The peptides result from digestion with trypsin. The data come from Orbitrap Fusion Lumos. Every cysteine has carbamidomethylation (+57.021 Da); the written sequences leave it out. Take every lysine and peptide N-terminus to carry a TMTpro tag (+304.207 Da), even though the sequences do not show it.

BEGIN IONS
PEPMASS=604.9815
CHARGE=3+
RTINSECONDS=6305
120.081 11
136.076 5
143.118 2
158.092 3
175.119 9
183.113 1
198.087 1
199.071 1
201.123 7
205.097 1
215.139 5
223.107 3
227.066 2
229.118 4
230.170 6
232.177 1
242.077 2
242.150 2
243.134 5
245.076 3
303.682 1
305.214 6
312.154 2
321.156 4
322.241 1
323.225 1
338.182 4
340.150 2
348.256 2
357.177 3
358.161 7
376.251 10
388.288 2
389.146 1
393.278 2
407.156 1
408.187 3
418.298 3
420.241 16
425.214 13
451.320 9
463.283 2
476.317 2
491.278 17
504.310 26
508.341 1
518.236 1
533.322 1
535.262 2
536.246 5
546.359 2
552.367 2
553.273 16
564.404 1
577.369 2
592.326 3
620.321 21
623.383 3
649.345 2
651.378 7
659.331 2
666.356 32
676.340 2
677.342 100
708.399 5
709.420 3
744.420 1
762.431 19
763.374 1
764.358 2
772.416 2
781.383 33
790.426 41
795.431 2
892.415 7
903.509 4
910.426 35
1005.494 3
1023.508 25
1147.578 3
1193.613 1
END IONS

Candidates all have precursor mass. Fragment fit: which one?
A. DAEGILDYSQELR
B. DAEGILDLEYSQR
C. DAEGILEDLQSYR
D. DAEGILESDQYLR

The peptide is DAEGILEDLQSYR (C). The b and y ion matches total 10 for A, 11 for B, 16 for C and 11 for D.

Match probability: 99%
Annotated peaks:
mz,ion
136.08,imm(Y)
158.09,y1-NH3
175.12,y1
201.12,internal DL-CO
215.14,internal LE-CO
227.07,internal ED-H2O
229.12,internal DL
242.15,internal LQ
243.13,internal LE
245.08,internal ED
305.21,cleaved tag
321.16,y2-NH3
338.18,y2
340.15,internal LED-H2O
357.18,internal DLQ
358.16,internal LED
408.19,y3-NH3
420.24,b1
425.21,y3
463.28,a2
491.28,b2
535.26,y4-H2O
536.25,y4-NH3
553.27,y4
592.33,a3
620.32,b3
649.35,a4
659.33,b4-H2O
666.36,y5
677.34,b4
762.43,a5
763.37,y6-H2O
764.36,y6-NH3
772.42,b5-H2O
781.38,y6
790.43,b5
892.42,y7-H2O
903.51,b6
910.43,y7
1005.49,y8-H2O
1023.51,y8
1147.58,b8
1193.61,y10